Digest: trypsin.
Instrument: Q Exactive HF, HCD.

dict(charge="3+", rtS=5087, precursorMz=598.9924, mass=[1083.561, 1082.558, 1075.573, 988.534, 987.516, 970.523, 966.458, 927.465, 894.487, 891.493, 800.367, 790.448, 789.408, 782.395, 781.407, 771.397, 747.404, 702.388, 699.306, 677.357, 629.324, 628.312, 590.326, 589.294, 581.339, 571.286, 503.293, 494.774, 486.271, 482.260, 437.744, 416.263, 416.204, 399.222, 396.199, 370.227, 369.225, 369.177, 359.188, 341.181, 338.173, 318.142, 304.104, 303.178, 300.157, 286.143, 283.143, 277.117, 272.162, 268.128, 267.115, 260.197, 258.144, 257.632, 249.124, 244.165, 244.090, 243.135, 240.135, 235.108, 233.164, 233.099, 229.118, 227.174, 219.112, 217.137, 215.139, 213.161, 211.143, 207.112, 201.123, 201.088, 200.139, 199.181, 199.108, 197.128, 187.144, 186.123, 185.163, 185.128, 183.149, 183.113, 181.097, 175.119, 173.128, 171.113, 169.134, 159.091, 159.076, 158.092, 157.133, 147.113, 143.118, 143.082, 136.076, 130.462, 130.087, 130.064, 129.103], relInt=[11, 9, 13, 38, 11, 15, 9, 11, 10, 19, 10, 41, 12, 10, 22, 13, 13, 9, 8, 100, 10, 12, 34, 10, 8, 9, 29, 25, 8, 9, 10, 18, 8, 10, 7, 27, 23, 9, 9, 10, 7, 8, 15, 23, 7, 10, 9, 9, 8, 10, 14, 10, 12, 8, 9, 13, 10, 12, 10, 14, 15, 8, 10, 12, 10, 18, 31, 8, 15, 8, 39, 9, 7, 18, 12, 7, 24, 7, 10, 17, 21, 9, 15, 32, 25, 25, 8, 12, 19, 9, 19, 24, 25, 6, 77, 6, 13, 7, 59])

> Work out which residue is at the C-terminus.
Arginine, i.e. R.

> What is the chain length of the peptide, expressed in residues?
The peptide is 18 residues long.

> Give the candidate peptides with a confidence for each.
TGLSFTLSPTLSSSLGAR (0.99)

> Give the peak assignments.
175.119 -> y1, 303.178 -> y3, 416.263 -> y4, 503.293 -> y5, 590.326 -> y6, 677.357 -> y7, 790.448 -> y8, 891.493 -> y9, 988.534 -> y10, 494.774 -> y10²⁺, 1075.573 -> y11, 159.076 -> b2, 272.162 -> b3, 359.188 -> b4, 158.092 -> y1-NH3, 486.271 -> y5-NH3, 970.523 -> y10-H2O, 341.181 -> b4-H2O, 589.294 -> b6-H2O, 702.388 -> b7-H2O, 789.408 -> b8-H2O, 987.516 -> b10-H2O, 244.165 -> a3, 240.135 -> GLS-H2O internal, 258.144 -> GLS internal, 399.222 -> TLSP internal

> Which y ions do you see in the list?
y1, y3, y4, y5, y6, y7, y8, y9, y10 and y11.

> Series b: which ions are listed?
b2, b3 and b4.